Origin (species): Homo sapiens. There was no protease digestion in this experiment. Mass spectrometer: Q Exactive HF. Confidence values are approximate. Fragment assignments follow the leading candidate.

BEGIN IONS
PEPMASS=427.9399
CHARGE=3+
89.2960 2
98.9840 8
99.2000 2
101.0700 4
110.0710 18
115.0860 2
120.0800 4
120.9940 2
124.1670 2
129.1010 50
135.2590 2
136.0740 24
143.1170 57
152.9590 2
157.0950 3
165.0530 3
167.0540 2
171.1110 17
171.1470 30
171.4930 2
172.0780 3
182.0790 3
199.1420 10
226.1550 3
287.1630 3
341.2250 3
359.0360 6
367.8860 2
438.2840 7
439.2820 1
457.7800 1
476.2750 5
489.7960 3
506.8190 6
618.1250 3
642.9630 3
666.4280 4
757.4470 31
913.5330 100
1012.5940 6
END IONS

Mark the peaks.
{"y1-H2O": 129.1010, "imm(Y)": 136.0740, "a2": 143.1170, "b2": 171.1110, "y2-H2O": 226.1550, "y3": 341.2250, "y4": 438.2840, "y4 iso1": 439.2820, "internal GVYR": 476.2750, "y9^2": 506.8190, "y6": 757.4470, "y8": 913.5330, "y9": 1012.5940}

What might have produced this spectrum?
  AVVVGVYRPPPK (almost certain, 99%)

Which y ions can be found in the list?
y3, y4, y6, y8 and y9.